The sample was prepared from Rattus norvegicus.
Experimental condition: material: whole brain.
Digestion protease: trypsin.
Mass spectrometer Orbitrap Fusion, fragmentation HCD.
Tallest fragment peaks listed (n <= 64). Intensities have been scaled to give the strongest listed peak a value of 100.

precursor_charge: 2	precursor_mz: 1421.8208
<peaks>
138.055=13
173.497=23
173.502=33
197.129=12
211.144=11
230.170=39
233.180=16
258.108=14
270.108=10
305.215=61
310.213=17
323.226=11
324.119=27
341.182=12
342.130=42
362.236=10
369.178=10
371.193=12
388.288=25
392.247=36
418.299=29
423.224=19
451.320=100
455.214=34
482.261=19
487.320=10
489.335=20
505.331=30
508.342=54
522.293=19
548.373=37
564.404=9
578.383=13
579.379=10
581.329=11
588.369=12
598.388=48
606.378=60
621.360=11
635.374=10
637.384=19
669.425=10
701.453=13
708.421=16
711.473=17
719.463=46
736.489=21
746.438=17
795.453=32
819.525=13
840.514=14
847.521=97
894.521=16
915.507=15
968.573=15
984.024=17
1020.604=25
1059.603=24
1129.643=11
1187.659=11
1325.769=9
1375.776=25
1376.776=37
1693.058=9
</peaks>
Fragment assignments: 451.320 -> y1 +K(tmtpro); 508.342 -> y2 +G; 637.384 -> y3 +E; 708.421 -> y4 +A; 795.453 -> y5 +S; 894.521 -> y6 +V; 1375.776 -> y11; 392.247 -> b1 +(tmtpro)-S; 505.331 -> b2 +L; 606.378 -> b3 +T; 719.463 -> b4 +L; 847.521 -> b5 +Q; 1059.603 -> b7 +PD; 487.320 -> b2-H2O; 588.369 -> b3-H2O; 701.453 -> b4-H2O; 578.383 -> a3; 819.525 -> a5; 258.108 -> int. AEG; 270.108 -> int. PGD; 310.213 -> int. PIV; 369.178 -> int. VPGD; 423.224 -> int. PDPI; 482.261 -> int. PGDVI; 522.293 -> int. PDPIV; 581.329 -> int. PGDVIV; 621.360 -> int. PDPIVV; 305.215 -> tag ion; 1376.776 -> y11 iso1
Candidate: (tmtpro)-SLTLQPDPIVVPGDVIVSAEGK(tmtpro)
How sure: 0.99
Could also be: none in contention
Elemental formula: C116[13C]14H218N26[15N]4O39
Mass error: -2.7 ppm
Bond coverage: 13 of 21
From protein: Ganglioside GM2 activator (Gm2a, A0A8I6A5G9)
Location: 76-97
Species: Rattus norvegicus
Observed mass: 2841.627 Da